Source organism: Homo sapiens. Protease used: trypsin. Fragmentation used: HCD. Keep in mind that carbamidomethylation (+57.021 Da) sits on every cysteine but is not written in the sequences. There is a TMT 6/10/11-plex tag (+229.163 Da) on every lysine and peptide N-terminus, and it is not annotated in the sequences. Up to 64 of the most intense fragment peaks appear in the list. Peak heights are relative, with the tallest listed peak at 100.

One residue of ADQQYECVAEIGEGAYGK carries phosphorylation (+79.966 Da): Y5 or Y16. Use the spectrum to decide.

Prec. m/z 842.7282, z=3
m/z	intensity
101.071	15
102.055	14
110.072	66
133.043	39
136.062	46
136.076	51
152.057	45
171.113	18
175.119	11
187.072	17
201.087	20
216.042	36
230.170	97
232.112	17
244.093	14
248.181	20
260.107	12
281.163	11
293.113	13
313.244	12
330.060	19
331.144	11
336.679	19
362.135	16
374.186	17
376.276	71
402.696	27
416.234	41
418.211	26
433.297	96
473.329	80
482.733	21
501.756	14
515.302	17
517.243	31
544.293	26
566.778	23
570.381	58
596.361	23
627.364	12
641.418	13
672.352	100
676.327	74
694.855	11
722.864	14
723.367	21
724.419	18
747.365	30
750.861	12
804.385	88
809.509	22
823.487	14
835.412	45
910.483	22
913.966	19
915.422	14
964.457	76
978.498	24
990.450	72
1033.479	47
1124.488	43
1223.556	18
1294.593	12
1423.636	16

The site is Y16, that is, ADQQYECVAEIGEGAY[+79.9663]GK. Putting the modification on Y16 matches y3 at 676.327, y5 at 804.385 and b6 at 964.457; putting it on Y5 does not.

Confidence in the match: 0.99
Assignments:
ion	m/z
y1	376.276
y2	433.297
y3	676.327
y4	747.365
y4 2+	374.186
y5	804.385
y5 2+	402.696
y7	990.450
b2	416.234
b3	544.293
b4	672.352
b5	835.412
b6	964.457
b7	1124.488
b8	1223.556
b9	1294.593
b10	1423.636
y6-H2O	915.422
internal-VA	171.113
internal-GE	187.072
internal-AE	201.087
internal-CV-CO	232.112
internal-DQ	244.093
internal-CV	260.107
internal-YE	293.113
internal-CVA	331.144
imm Q	101.071
imm E	102.055
imm C(cam)	133.043
imm Y	136.076
imm Y(ph)	216.042
whole tag	230.170